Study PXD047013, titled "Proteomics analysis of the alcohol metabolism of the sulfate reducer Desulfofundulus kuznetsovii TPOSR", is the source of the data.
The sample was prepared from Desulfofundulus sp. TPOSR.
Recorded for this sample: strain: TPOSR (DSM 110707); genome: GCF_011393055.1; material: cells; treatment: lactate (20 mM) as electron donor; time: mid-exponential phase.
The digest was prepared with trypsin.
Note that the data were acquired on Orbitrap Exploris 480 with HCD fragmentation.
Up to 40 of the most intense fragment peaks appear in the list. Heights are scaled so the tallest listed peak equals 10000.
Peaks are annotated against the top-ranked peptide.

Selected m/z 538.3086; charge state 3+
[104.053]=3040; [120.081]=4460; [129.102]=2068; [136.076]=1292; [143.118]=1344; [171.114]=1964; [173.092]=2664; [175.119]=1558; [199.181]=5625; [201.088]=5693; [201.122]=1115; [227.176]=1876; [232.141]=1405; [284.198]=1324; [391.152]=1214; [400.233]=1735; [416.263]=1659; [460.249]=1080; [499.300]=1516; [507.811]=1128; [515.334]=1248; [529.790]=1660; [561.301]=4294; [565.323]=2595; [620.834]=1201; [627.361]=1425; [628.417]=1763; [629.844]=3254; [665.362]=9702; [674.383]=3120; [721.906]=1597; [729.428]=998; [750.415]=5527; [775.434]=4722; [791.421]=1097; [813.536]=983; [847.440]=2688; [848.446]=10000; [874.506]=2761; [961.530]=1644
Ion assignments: y1 175.12 | y4 416.26 | y5 515.33 | y6 628.42 | y8 813.54 | y10 2+ 507.81 | y11 2+ 565.32 | y12 2+ 629.84 | y13 2+ 665.36 | y14 2+ 721.91 | y15 2+ 750.42 | b2 171.11 | b3 284.20 | y10-NH3 2+ 499.30 | y12-H2O 2+ 620.83 | a2 143.12
Plausible peptides: {"LGIAEDNSGKLVAAVR": "99%"}
Modified residues: none | Calculated mass: 1611.8944 Da | Precursor error: +5.9 ppm | Bond coverage: 11 of 15 | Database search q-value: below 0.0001 | Protein: MinD superfamily P-loop ATPase, contains an inserted ferredoxin domain (SAMN02745219_02246, A0A1M6I8J5) | Position in protein: 134-149 | Stretches of unproven order: N7-S8, G9-K10, A13-V15
Probably mixed in: AEVTLTIDGR, 2+, precursor 537.80. Ions: b2 201.09 | y2 232.14 | y5 561.30 | y6 674.38 | y7 775.43 | y8 874.51